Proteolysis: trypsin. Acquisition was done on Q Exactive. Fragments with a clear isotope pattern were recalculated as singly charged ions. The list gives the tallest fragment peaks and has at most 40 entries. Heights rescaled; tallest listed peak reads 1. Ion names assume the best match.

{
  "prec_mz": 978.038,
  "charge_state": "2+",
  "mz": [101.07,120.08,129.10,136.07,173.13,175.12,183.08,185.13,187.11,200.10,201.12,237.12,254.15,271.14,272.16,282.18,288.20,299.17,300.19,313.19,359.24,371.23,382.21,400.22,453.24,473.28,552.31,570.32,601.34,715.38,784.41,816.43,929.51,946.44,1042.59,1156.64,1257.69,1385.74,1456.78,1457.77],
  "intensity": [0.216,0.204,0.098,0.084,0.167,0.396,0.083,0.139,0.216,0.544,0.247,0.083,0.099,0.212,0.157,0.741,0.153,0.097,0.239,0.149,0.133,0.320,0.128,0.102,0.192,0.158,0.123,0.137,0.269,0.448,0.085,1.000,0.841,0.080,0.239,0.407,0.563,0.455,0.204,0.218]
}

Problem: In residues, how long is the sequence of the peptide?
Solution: Residue count: 18.

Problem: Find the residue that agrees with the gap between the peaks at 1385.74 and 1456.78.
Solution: Difference 71.04, in line with alanine (A) (residue mass 71.04).

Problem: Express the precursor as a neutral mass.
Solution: 1954.061 Da, from (m/z − 1.00728) × 2.

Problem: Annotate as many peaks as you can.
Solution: 175.12 y1 +R, 288.20 y2 +L, 359.24 y3 +A, 473.28 y4 +N, 601.34 y5 +Q, 715.38 y6 +N, 816.43 y7 +T, 929.51 y8 +L, 1042.59 y9 +L, 1156.64 y10 +N, 1257.69 y11 +T, 1385.74 y12 +Q, 1456.78 y13 +A, 187.11 b2 +VS, 300.19 b3 +I, 371.23 b4 +A, 570.32 b6 +QA, 784.41 y14-NH3++, 282.18 b3-H2O, 552.31 b6-H2O, 173.13 int. SI-CO, 185.13 int. IA, 200.10 int. AQ, 201.12 int. SI, 254.15 int. SIA-H2O, 271.14 int. AQA, 272.16 int. SIA, 299.17 int. NAL, 313.19 int. IAQ, 400.22 int. SIAQ, 101.07 imm Q, 1457.77 y13 13C

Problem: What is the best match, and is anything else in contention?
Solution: VSIAQAQTNLLTNQNALR (99%)

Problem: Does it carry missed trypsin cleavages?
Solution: No, none.

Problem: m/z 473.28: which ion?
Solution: At m/z 473.28 the ion is y4, which denotes the last 4 residues (NALR), charge 1+.

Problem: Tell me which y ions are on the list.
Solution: y1, y2, y3, y4, y5, y6, y7, y8, y9, y10, y11, y12 and y13.

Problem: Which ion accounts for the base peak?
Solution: The identity of the m/z 816.43 peak is y7: the last 7 residues (TNQNALR), charge 1+.